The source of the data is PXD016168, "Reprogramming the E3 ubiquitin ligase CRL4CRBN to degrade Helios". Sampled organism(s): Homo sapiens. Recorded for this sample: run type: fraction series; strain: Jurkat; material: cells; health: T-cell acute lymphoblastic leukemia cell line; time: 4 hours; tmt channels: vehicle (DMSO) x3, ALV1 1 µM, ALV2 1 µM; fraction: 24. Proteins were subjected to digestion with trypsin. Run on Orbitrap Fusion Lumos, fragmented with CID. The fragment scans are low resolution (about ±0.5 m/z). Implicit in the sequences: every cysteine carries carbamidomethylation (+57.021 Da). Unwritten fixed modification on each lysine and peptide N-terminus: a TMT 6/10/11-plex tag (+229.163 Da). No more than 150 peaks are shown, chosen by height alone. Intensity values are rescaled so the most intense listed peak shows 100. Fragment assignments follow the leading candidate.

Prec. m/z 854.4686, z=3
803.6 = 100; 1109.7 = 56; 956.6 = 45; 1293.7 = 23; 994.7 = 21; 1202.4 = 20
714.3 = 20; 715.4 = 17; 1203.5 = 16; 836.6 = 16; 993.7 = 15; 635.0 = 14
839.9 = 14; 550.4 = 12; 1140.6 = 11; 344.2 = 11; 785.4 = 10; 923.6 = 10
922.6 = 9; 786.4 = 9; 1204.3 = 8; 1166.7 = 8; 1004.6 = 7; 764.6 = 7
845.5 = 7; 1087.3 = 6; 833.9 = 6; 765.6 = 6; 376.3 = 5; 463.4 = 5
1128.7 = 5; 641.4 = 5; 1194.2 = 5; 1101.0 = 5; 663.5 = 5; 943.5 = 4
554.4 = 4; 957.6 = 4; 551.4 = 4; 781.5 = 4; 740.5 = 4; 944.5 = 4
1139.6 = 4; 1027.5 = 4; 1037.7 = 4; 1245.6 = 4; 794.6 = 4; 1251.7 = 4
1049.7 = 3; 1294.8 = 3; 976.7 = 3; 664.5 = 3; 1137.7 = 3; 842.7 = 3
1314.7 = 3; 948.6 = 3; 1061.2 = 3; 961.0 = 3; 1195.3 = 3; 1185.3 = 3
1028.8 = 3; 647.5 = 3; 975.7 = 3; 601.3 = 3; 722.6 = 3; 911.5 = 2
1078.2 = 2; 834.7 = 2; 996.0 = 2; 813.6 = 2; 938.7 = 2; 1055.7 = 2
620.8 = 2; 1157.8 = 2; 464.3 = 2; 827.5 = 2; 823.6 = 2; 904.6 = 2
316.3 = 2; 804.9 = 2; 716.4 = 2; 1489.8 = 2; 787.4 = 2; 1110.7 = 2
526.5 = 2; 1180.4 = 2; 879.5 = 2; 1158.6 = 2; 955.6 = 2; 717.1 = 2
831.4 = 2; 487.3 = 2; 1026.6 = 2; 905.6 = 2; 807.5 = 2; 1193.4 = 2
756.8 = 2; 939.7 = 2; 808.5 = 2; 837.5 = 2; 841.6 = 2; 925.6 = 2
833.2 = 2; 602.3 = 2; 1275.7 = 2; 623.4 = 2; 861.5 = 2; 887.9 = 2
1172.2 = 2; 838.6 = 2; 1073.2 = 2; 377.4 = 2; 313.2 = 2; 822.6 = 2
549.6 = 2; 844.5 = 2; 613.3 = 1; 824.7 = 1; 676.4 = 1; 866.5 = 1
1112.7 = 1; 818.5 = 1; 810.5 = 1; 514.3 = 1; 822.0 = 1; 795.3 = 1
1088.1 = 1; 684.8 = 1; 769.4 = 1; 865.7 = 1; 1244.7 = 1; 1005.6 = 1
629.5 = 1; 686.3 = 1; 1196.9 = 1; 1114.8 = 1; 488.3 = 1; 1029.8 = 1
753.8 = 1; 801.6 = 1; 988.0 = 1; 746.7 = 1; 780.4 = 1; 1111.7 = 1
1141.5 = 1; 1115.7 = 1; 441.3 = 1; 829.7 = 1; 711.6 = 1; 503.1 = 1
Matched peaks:
mz,ion
948.6,y9
1049.7,y10 +T
1293.7,y12 +PF
647.5,y12++
803.6,y15++ +VGR
911.5,y17++ +TD
961.0,y18++ +V
1004.6,y19++ +S
1061.2,y20++ +I
1109.7,y21++ +P
344.2,b1 +N
554.4,b3 +PI
641.4,b4 +S
740.5,b5 +V
956.6,b7 +TD
1055.7,b8 +V
635.0,b10++ +GR
943.5,b16++
1087.3,b19++ +TSV
1137.7,b20++ +T
1194.2,b21++ +L
722.6,b5-H2O
1251.7,b10-NH3
316.3,a1
957.6,b7 isotope
1294.8,y12 isotope
First choice: NPISVTDVGRPFTSGQTSVTLR
Confidence: confident, 99%
Modified residues: only the fixed ones
Chemical formula: C108[13C]4H186N31[15N]O36
Precursor mass error: +1.1 ppm
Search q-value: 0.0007
Taxon: Homo sapiens
Order taken from the database: T6-D7, G9-R10, P11-F12, S14-Q16, T17-V19